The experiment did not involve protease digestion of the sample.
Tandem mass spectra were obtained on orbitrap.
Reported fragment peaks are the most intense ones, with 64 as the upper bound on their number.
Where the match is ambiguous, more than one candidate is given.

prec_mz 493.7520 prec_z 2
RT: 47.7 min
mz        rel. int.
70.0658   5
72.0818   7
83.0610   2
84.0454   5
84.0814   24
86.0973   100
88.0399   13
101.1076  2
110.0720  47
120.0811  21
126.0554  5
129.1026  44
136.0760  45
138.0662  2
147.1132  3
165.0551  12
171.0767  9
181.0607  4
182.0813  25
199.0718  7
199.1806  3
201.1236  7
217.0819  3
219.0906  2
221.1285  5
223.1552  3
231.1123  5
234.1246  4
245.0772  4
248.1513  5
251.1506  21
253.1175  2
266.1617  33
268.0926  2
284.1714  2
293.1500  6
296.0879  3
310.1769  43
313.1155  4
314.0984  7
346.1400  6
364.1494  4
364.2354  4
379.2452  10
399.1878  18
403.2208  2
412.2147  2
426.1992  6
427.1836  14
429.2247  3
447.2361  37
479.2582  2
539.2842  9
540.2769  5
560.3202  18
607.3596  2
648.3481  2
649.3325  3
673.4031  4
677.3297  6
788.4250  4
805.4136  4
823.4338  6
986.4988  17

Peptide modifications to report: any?
The answer is yes: cyclisation to pyroglutamate on the N-terminus.

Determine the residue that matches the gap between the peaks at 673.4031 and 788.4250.
The gap is 115.0219, which matches aspartate (D), residue mass 115.0269.

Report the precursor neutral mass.
By the relation M = (m/z − 1.00728) × 2, M is 985.489 Da.

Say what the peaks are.
mz,ion
182.0813,y1
310.1769,y2
447.2361,y3
560.3202,y4
673.4031,y5
788.4250,y6
199.0718,b2
314.0984,b3
427.1836,b4
677.3297,b6
805.4136,b7
293.1500,y2-NH3
429.2247,y7-H2O^2
181.0607,b2-H2O
296.0879,b3-H2O
84.0454,a1
171.0767,a2
399.1878,a4
649.3325,a6
986.4988,prec
223.1552,internal LH-CO
251.1506,internal LH
266.1617,internal HK
364.2354,internal LLH
379.2452,internal LHK
84.0814,immonium K-NH3
86.0973,immonium L/I
88.0399,immonium D
101.1076,immonium K
110.0720,immonium H
136.0760,immonium Y

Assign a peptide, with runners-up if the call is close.
[Gln->pyro-Glu]-QSDLLHKY [very high, 99%]

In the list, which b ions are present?
b2, b3, b4, b6 and b7.

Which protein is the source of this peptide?
Sodium-coupled neutral amino acid symporter 1 (SLC38A1, Q9H2H9), residues 338 to 345.

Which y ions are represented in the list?
y1, y2, y3, y4, y5 and y6.

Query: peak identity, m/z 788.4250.
mz=788.4250; ion=y6; description=the last 6 residues (DLLHKY), charge 1+